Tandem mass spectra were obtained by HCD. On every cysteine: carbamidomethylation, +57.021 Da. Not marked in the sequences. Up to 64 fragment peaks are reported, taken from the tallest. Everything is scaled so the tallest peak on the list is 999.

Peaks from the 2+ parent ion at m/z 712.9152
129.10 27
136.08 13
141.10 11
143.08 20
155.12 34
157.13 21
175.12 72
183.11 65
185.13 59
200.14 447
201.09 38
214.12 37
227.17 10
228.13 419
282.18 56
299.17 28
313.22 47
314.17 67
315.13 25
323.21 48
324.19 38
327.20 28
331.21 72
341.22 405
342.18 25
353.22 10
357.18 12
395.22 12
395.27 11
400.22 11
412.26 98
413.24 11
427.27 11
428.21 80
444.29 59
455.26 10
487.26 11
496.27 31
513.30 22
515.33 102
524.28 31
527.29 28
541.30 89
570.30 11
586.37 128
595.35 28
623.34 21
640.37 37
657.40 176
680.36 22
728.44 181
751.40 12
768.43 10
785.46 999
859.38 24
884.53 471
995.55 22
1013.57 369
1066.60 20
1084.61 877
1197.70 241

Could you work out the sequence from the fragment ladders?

Given a precursor m/z of 712.9152 and a charge of 2+, the neutral mass equals 1423.816 Da.

y series (read from the C-terminus; start 19.018, water plus a proton):
y1 175.12: +156.10 = R
y? 331.21: +156.09 = tentatively R, or G + V, order unknown
y? 444.29: +113.08 = L/I
y? 515.33: +71.04 = A
y? 586.37: +71.04 = A
y? 657.40: +71.03 = A
y? 728.44: +71.04 = A
y? 785.46: +57.02 = G
y? 884.53: +99.07 = V
y? 1013.57: +129.04 = E
y? 1084.61: +71.04 = A
y? 1197.70: +113.09 = L/I
Taking the last y ion from MH+ leaves 227.12 = tentatively A + R, or L/I + N, or Q + V, order unknown

Take a proton (1.007) as the start and read the b series from the N-terminus:
b2 228.13: +227.12 = tentatively A + R, or L/I + N, or Q + V, order unknown
b3 341.22: +113.09 = L/I
b4 412.26: +71.04 = A
b5 541.30: +129.04 = E
b6 640.37: +99.07 = V

That gives [227.12 Da]LAEVGAAAAL[156.09 Da]R; these steps do not settle the rest. Mass does not tell L from I, so L stands for either.

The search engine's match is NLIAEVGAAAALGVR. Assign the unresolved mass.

Gap 227.12 -> NL (227.127)
Gap 156.09 -> GV (156.090)
The peptide's calculated mass is 1423.815 Da.

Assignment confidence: 0.99
Fragment ions: 785.46 = y9, 1084.61 = y12, 884.53 = y10, 200.14 = a2, 228.13 = b2, 341.22 = b3, 1013.57 = y11, 1197.70 = y13, 728.44 = y8, 657.40 = y7, 586.37 = y6, 515.33 = y5, 412.26 = b4, 541.30 = b5, 331.21 = y3, 175.12 = y1, 314.17 = internal IAE, 444.29 = y4, 185.13 = internal IA, 323.21 = b3-18, 313.22 = a3, 201.09 = internal AE, 324.19 = b3-17, 214.12 = internal AAA, 640.37 = b6, 524.28 = b5-17, 327.20 = internal AAAL, 299.17 = internal VGAA, 513.30 = a5, 680.36 = b7-17, 623.34 = b6-17, 157.13 = internal IA-28, 1066.60 = y12-18, 143.08 = internal AA, 357.18 = internal AEVG, 751.40 = b8-17, 427.27 = y4-17, 413.24 = internal IAEV, 227.17 = internal LI